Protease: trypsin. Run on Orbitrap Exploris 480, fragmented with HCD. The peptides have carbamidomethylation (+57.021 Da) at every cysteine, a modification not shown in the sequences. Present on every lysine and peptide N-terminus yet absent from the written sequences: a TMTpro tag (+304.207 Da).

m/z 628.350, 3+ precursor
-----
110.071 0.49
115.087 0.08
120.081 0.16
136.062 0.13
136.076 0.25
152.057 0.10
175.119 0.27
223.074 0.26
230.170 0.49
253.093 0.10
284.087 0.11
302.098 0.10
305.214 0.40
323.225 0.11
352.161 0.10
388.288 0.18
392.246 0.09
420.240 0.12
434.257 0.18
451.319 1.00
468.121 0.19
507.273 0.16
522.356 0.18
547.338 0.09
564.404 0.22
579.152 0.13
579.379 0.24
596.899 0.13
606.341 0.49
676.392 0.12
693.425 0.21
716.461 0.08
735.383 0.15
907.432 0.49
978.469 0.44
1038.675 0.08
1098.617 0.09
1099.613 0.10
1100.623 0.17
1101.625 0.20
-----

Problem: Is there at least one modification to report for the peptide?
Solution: None.

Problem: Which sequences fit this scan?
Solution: DSVEGDALVNGAK [99%]

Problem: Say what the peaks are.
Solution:
m/z 284.087: internal-EGD-H2O
m/z 302.098: internal-EGD
m/z 305.214: intact tag
m/z 392.246: a1+
m/z 420.240: b1+
m/z 451.319: y1+
m/z 507.273: b2+
m/z 522.356: y2+
m/z 579.379: y3+
m/z 606.341: b3+
m/z 676.392: y4-NH3+
m/z 693.425: y4+
m/z 735.383: b4+
m/z 907.432: b6+
m/z 978.469: b7+

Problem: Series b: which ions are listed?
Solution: b1, b2, b3, b4, b6 and b7.

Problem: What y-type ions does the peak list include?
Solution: y1, y2, y3 and y4.

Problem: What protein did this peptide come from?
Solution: Transport and Golgi organization protein 1 homolog (MIA3, Q5JRA6), residues 593 to 605.

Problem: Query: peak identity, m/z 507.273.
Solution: The ion observed at m/z 507.273 is b2+. It represents the first 2 residues (DS), charge 1+.